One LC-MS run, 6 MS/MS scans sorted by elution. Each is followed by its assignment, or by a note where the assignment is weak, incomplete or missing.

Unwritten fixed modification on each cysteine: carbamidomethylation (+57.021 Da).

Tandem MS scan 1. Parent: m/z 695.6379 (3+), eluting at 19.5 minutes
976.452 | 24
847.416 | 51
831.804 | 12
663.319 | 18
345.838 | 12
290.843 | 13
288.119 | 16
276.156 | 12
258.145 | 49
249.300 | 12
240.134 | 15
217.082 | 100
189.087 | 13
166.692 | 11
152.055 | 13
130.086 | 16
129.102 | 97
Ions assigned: 276.156 y2+, 847.416 y7+, 976.452 y8+, 217.082 b2+, 288.119 b3+, 129.102 y1-H2O+, 130.086 y1-NH3+, 258.145 y2-H2O+, 663.319 b13-H3PO4++, 189.087 a2+
Peptide matches: {"TDAQKTES[Phospho]PAEGKEQEEK": "likely, 80%", "TDAQKT[Phospho]ESPAEGKEQEEK": "long shot, 5%"}
The site of the modification is ambiguous.
Neutral mass: 2083.892 Da

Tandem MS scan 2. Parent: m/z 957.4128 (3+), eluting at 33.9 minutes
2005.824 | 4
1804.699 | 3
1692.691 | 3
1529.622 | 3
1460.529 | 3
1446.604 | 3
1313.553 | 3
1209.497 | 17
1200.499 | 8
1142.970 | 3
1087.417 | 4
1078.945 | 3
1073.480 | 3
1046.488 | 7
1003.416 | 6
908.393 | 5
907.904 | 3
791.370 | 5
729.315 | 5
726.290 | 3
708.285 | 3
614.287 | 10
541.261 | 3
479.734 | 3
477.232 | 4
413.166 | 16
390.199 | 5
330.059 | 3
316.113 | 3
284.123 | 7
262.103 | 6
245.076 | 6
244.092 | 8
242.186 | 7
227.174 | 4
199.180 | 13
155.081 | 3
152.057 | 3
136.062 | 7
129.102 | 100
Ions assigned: 262.103 y2+, 390.199 y3+, 477.232 y4+, 614.287 y5+, 729.315 y6+, 479.734 y8++, 1073.480 y9+, 1446.604 y12+, 227.174 b2+, 244.092 y2-H2O+, 245.076 y2-NH3+, 1313.553 y11-H2O+, 1529.622 y13-H3PO4+, 1692.691 y14-H3PO4+, 2005.824 y17-H3PO4+, 1003.416 y17-H3PO4++, 1209.497 y21-H3PO4++, 907.904 b16-H3PO4++, 199.180 a2+, 284.123 int PGE, 316.113 int GEE, 413.166 int PGEE
Peptide matches: {"LLKPGEEPSEYT[Phospho]DEEDTKDHSKQD": "likely, 65%", "LLKPGEEPS[Phospho]EYTDEEDTKDHSKQD": "long shot, 30%"}
The site of the modification is ambiguous.
Protein match: Membrane-associated progesterone receptor component 2 (Pgrmc2, Q80UU9)
Species: Mus musculus
Neutral mass: 2869.217 Da

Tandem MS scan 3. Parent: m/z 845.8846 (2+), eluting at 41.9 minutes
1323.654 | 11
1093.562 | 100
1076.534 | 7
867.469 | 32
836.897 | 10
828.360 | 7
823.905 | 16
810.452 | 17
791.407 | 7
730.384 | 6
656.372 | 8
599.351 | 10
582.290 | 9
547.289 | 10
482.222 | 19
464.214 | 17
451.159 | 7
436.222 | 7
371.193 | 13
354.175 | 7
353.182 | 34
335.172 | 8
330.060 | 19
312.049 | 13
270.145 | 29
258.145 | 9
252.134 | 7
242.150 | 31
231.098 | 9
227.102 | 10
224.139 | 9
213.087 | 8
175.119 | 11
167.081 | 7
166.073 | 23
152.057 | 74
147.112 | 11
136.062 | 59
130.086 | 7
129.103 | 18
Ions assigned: 147.112 y1+, 599.351 y5+, 656.372 y6+, 810.452 y8+, 867.469 y9+, 1093.562 y11+, 547.289 y11++, 1323.654 y13+, 129.103 y1-H2O+, 130.086 y1-NH3+, 258.145 y2-NH3+, 1076.534 y11-NH3+, 270.145 b3-H3PO4+, 371.193 b4-H3PO4+, 451.159 b4-H2O+
Peptide matches: {"S[Phospho]SITEPEGPGGPNIQK": "toss-up, 50%", "SS[Phospho]ITEPEGPGGPNIQK": "toss-up, 45%"}
The site of the modification is ambiguous.
Protein match: Apoptosis-stimulating of p53 protein 1 (Ppp1r13b, Q62415)
Species: Mus musculus
Neutral mass: 1689.755 Da

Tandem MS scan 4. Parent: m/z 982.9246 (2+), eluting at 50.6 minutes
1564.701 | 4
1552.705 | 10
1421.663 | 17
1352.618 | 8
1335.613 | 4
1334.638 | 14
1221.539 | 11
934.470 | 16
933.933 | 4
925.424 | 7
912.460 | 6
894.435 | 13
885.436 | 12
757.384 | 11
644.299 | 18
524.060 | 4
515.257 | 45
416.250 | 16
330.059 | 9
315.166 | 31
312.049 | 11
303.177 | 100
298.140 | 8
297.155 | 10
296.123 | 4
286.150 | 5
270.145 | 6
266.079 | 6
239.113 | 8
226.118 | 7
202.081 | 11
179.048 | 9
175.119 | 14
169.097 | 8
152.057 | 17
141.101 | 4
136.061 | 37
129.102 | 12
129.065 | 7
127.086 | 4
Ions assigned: 175.119 y1+, 303.177 y2+, 515.257 y4+, 644.299 y5+, 757.384 y6+, 894.435 y7+, 202.081 b2+, 315.166 b3+, 286.150 y2-NH3+, 1221.539 y10-H3PO4+, 1334.638 y11-H3PO4+, 1421.663 y12-H3PO4+, 1552.705 y13-H3PO4+, 297.155 b3-H2O+, 298.140 b3-NH3+, 1352.618 b12-H3PO4+, 1564.701 b14-H3PO4+, 933.933 precursor-H3PO4++
Peptide matches: {"NSLMSLS[Phospho]EEHLEPDQR": "near certain, 98%"}
Mods: phosphorylation on S7
Protein match: A-kinase anchor protein 13 (Akap13, E9Q394)
Species: Mus musculus
Neutral mass: 1963.835 Da
Residues whose order the peaks leave open: N1-S2, M4-E9, P13-D14

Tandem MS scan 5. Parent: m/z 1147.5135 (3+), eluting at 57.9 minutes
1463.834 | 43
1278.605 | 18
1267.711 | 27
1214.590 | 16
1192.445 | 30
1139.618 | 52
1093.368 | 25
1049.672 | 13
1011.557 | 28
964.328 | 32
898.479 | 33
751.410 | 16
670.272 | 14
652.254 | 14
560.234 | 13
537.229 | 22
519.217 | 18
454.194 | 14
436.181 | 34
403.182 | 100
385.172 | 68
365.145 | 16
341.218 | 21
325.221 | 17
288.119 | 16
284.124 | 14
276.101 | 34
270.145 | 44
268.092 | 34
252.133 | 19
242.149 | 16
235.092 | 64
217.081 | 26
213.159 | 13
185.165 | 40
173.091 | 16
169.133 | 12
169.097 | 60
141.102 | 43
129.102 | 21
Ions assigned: 235.092 y2+, 403.182 y4+, 213.159 b2+, 341.218 b3+, 751.410 b7+, 898.479 b8+, 1011.557 b9+, 1139.618 b10+, 1267.711 b11+, 1463.834 b13+, 1278.605 b22++, 217.081 y2-H2O+, 288.119 y3-H2O+, 385.172 y4-H2O+, 185.165 a2+, 141.102 int PA-CO, 169.097 int PA, 173.091 int AT, 242.149 int IQ, 252.133 int PAT-H2O, 270.145 int PAT, 284.124 int DPA, 325.221 int KPV, 560.234 int PGFEE
Peptide matches: {"VIQATTHFLQKPVPGFEECEDEVTS[Phospho]DPATD": "likely, 65%", "VIQATTHFLQKPVPGFEECEDEVT[Phospho]SDPATD": "long shot, 25%"}
The site of the modification is ambiguous.
Protein match: Protein farnesyltransferase subunit beta (Fntb, Q8K2I1)
Species: Mus musculus
Neutral mass: 3439.519 Da

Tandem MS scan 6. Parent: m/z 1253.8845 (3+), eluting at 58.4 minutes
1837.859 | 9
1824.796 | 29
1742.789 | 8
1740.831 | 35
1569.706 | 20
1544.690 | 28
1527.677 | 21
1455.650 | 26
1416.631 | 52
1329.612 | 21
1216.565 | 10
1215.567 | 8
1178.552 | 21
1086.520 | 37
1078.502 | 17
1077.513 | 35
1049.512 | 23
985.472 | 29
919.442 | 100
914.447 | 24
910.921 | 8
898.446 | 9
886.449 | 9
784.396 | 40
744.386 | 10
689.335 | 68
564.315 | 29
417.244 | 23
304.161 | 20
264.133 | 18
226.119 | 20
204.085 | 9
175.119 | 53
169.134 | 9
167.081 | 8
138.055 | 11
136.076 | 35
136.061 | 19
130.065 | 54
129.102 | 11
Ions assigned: 175.119 y1+, 304.161 y2+, 417.244 y3+, 564.315 y4+, 784.396 y6+, 898.446 y7+, 985.472 y8+, 1086.520 y9+, 1215.567 y10+, 1329.612 y11+, 1416.631 y12+, 1544.690 y13+, 1740.831 y15+, 1837.859 y16+, 919.442 y16++, 689.335 b6+, 914.447 b8+, 1077.513 b9+, 1178.552 b10+, 1455.650 b12+, 1569.706 b13+, 1527.677 y13-NH3+, 910.921 y16-NH3++, 1824.796 b15-H3PO4+, 886.449 a8+, 1049.512 a9+, 226.119 int PQ, 136.076 immonium Y, 1216.565 y10+ 13C
Peptide matches: {"RPYTGNPQYTYNNWS[Phospho]PPVQSNETSNGYFLER": "near certain, 99%"}
Mods: phosphorylation on S15
Protein match: Ubiquitin carboxyl-terminal hydrolase 9X (Usp9x, P70398)
Species: Mus musculus
Neutral mass: 3758.632 Da
Residues whose order the peaks leave open: R1-N6, P7-Q8, Y11-N12, W14-S15, P17-V18, G26-Y27

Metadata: Material from Mus musculus was analysed. Conditions of this sample: extract: phosphopeptides (titanium dioxide enrichment). The enzyme used for digestion was trypsin. MS/MS acquired on Q Exactive.